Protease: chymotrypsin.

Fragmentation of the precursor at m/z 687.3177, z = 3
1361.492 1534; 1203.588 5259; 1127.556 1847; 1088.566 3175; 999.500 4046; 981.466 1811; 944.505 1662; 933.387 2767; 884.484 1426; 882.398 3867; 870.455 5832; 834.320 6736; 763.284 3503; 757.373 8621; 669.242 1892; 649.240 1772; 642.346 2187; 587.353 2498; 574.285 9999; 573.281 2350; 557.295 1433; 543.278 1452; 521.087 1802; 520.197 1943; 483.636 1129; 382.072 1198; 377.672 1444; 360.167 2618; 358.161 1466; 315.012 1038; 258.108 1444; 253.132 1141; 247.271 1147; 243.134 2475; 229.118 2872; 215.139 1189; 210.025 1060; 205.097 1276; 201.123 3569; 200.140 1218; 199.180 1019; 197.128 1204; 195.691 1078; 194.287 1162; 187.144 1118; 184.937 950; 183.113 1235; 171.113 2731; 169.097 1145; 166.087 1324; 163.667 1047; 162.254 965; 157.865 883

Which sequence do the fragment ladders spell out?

Precursor record: m/z 687.3177 | charge 3+ | neutral mass 2058.931 Da.

The y-ion series, read from the C-terminus, with a start of 19.018 (water plus a proton):
y1 166.087: +147.069 = F
y3 360.167: +194.080 = a gap consistent with G + H
y4 520.197: +160.030 = C(+57.02)
y5 649.240: +129.043 = E
y6 763.284: +114.044 = N
y7 834.320: +71.036 = A
y8 933.387: +99.067 = V
Remaining mass between the last y ion and MH+: 1126.55 = an unassigned stretch

Reading from the N-terminal end, the b series starts at a proton (1.007):
b 543.278: +542.271 = an unassigned stretch
b 642.346: +99.068 = V
b 757.373: +115.027 = D
b 870.455: +113.082 = L/I
b 999.500: +129.045 = E
b 1127.556: +128.056 = Q

These singly charged ions give only part of the sequence: <542.271>VDLEQVANEC[Carbamidomethyl]<194.080>F. I and L are not distinguished.

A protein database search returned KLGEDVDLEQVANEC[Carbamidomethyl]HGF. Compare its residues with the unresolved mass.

KLGED weighs 542.270, for the gap of 542.271.
HG weighs 194.080, for the gap of 194.080.
Calculated mass 2058.932 Da; observed 2058.931 Da.

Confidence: very high, 99%
Assignments:
y1: 166.087
y2-18: 205.097
int. DLE: 358.161
y3: 360.167
y4: 520.197
b5: 543.278
b6: 642.346
y5: 649.240
b7: 757.373
y6: 763.284
y7: 834.320
b8: 870.455
y8: 933.387
b9: 999.500
b10: 1127.556